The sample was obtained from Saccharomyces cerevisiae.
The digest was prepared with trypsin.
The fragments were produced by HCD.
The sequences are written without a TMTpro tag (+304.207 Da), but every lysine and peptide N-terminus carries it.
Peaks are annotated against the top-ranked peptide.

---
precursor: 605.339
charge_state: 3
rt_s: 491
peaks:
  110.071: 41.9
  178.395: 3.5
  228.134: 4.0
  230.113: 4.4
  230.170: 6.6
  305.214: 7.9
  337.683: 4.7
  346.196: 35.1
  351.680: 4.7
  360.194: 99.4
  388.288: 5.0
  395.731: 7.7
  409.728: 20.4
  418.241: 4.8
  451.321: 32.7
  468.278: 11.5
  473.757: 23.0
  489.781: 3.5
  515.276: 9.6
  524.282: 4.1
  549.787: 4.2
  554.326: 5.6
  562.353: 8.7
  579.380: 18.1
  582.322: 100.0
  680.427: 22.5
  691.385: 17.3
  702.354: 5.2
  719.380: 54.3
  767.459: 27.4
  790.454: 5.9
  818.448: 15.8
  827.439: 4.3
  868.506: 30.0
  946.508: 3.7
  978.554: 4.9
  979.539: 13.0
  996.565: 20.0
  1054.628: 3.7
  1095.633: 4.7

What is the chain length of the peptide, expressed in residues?
10 amino acid residues.

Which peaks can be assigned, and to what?
110.071 is H immonium, 228.134 is internal-VQ, 230.113 is internal-QT, 305.214 is intact tag, 351.680 is b3-NH3++, 360.194 is b3++, 409.728 is b4++, 451.321 is y1, 468.278 is b1, 473.757 is b5++, 489.781 is y6-H2O++, 515.276 is b6-H2O++, 524.282 is b6++, 554.326 is a2, 562.353 is y2-NH3, 579.380 is y2, 582.322 is b2, 680.427 is y3, 691.385 is a3, 702.354 is b3-NH3, 719.380 is b3, 767.459 is y4, 790.454 is a4, 818.448 is b4, 868.506 is y5, 946.508 is b5, 978.554 is y6-H2O, 979.539 is y6-NH3, 996.565 is y6, 1095.633 is y7

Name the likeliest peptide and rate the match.
YNHVQTSTQK
Match probability: 99%

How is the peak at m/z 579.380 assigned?
The peak at m/z 579.380 belongs to y2, i.e. the last 2 residues (QK), charge 1+.

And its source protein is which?
Protein MRH1 (MRH1, Q12117), residues 95 to 104; it is shared, with other genes numbering 1.